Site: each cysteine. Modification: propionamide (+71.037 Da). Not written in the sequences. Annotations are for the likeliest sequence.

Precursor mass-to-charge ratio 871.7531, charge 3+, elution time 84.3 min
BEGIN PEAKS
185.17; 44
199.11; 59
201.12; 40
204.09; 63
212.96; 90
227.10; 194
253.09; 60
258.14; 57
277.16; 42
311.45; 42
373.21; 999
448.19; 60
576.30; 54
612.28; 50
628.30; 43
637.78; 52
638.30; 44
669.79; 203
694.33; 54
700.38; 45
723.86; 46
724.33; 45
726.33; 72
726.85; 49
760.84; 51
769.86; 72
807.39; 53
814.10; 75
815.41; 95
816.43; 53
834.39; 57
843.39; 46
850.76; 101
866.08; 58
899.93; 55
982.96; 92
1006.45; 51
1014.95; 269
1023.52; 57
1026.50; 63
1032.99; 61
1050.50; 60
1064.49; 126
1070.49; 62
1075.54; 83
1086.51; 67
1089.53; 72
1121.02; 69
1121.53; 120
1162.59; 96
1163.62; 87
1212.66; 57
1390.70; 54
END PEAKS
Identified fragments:
  373.21 y3 +PEK
  700.38 y6 +DVI
  815.41 y7 +D
  1162.59 y10 +SFL
  1390.70 y12 +DL
  448.19 b4
  724.33 b6 +YL
  1086.51 b9 +FSQ
  612.28 b10++ +H
  669.79 b11++ +D
  726.33 b12++ +L
  769.86 b13++ +S
  843.39 b14++ +F
  899.93 b15++ +L
  1014.95 b17++ +DD
  1064.49 b18++ +V
  1121.02 b19++ +I
  258.14 y2-H2O
  760.84 b13-H2O++
  834.39 b14-H2O++
  1006.45 b17-NH3++
  866.08 precursor-NH3+++
  199.11 internal-PE-CO
  201.12 internal-LS
  227.10 internal-PE
  253.09 internal-HD
Sequence: KGM(+15.99)DYLFSQHDLSFLDDVIPEK
Conf.: secure
Backbone bonds with an ion: 13 of 21
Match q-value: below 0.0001
Source protein: Electrogenic sodium bicarbonate cotransporter 1 (SLC4A4, Q9GL77)

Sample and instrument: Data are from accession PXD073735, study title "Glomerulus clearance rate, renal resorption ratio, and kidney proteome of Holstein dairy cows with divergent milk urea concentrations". The sample under study is from Bos taurus. Experimental condition: strain: German Holstein; material: kidney cortex and medulla; medium: total mixed ration, 15% crude protein. The peptides come from proteins digested with trypsin. Data were collected on Q Exactive HF.